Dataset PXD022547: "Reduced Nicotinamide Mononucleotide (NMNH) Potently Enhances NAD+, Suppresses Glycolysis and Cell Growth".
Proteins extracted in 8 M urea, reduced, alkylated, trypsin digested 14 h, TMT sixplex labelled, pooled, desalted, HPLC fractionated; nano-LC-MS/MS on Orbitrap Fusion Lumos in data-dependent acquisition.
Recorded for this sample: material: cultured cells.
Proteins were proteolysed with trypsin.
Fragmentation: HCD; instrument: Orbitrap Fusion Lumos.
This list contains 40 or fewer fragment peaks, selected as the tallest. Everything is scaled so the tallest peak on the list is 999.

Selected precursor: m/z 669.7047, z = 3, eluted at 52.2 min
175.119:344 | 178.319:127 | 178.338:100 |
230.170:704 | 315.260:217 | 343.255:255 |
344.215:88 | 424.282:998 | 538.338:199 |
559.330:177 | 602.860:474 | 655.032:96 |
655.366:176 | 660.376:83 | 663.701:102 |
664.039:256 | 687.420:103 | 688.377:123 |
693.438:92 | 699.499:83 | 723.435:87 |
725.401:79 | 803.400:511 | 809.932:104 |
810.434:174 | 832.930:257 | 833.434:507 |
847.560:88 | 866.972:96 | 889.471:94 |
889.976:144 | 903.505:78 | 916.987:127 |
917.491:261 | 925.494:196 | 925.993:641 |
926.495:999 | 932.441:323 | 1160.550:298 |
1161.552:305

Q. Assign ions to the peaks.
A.
175.119 → y1
847.560 → y5
424.282 → y5++
538.338 → y7++
602.860 → y8++
660.376 → y9++
832.930 → y12++
343.255 → b1
559.330 → b3
688.377 → b4
803.400 → b5
932.441 → b6
1160.550 → b8
809.932 → b10++
916.987 → b12++
315.260 → a1
663.701 → precursor-H2O+++
664.039 → precursor-NH3+++
687.420 → int LDTK[TMT6plex]
230.170 → intact tag
810.434 → b10++ isotope
833.434 → y12++ isotope
917.491 → b12++ isotope
1161.552 → b8 isotope

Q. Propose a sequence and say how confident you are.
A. [TMT6plex]-ISEEDELDTK[TMT6plex]LTR (99%)